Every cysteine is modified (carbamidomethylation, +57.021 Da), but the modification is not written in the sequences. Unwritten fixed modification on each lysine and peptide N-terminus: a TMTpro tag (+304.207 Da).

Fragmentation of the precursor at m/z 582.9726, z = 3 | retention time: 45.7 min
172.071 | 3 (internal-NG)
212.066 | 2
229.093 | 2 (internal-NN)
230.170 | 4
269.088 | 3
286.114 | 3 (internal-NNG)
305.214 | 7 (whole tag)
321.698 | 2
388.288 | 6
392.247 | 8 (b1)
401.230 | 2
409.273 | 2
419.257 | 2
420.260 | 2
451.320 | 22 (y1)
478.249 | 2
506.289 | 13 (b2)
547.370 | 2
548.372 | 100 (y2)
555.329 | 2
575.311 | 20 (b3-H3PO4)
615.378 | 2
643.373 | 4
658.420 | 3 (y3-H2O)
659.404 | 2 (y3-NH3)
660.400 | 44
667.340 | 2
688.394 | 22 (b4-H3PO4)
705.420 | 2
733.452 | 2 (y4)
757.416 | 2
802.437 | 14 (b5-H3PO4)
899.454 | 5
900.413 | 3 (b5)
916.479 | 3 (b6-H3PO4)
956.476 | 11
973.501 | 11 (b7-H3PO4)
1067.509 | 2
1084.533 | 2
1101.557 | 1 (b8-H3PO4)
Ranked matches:
1) SNS[+79.9663]LNNGQPK - confident, 99%
Modified residues: phosphorylation on S3 | Elemental formula: C58[13C]14H122N17[15N]4O26P | Theoretical neutral mass: 1745.8959 Da | Precursor mass error: +0.1 ppm | Cleavages seen: 6 of 9 | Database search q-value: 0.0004 | Neutral mass: 1745.896 Da | Order taken from the database: S3-N5, G7-Q8

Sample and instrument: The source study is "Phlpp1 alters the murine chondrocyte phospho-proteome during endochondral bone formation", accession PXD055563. Sample source (organism): Mus musculus. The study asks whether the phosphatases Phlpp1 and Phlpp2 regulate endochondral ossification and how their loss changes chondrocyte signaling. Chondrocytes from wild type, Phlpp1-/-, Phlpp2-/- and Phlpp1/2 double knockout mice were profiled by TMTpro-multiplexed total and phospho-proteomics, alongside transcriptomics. Sample details: material: chondrocytes; extract: phosphopeptide enriched (Fe-NTA); fraction: 08. Digestion was done with trypsin. Spectra from Orbitrap Fusion Lumos.